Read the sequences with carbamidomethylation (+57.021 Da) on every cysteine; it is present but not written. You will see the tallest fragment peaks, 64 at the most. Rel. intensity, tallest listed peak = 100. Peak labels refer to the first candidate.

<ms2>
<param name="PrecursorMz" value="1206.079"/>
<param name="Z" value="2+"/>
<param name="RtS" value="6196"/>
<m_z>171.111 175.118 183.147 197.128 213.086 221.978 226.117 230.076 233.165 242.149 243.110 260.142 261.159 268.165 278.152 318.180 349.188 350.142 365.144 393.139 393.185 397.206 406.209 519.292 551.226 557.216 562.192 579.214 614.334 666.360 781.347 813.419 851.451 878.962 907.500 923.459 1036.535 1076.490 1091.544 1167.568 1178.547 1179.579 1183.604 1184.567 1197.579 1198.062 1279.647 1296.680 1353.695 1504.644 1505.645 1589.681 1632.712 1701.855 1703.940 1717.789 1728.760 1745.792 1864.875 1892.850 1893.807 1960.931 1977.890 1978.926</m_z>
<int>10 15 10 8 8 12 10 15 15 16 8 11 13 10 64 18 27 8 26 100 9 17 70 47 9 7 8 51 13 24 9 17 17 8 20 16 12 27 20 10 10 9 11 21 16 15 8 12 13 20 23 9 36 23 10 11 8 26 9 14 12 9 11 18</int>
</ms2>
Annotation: {"LG internal": 171.111, "b2": 230.076, "LF-28 internal": 233.165, "GAL internal": 242.149, "y2-18": 260.142, "LF internal": 261.159, "y2": 278.152, "FLG internal": 318.180, "y3": 349.188, "a3": 365.144, "b3": 393.139, "y4": 406.209, "y5": 519.292, "PESDGA internal": 557.216, "b4": 579.214, "y6": 666.360, "y16(2+)": 851.451, "y9": 907.500, "b8": 1076.490, "y19(2+)": 1091.544, "b12": 1504.644, "b12 13C": 1505.645, "b14": 1632.712, "a15": 1717.789, "b15-17": 1728.760, "b15": 1745.792, "b16": 1892.850}
Peptide: (carb)-ADYWMPLRPESDGALFLGAMK
Probability correct: 85%
Modifications: carbamylation on the N-terminus | Formula: C109H163N27O31S2 | Theoretical neutral mass: 2410.1450 Da | Backbone bonds with an ion: 12 of 20 | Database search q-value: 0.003 | Protein's organism: Nitrospira moscoviensis | Measured neutral mass: 2410.143 Da | Order not fixed by the main ion series: A1-D2, P6-R8, P9-D12, G13-A14, M20-K21

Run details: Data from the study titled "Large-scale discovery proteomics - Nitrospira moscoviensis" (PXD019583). Sampled organism(s): Nitrospira moscoviensis. Experimental condition: run type: fraction series; strain: M-1; genome: NZ_CP011801.1; material: cells; medium: NOB mineral salts medium with nitrite; setting: membrane bioreactor, steady state; extract: soluble protein fraction, high pH reversed-phase fractionated; fraction: high pH fraction 6. Digestion enzyme: trypsin. The peptides were measured on Q Exactive.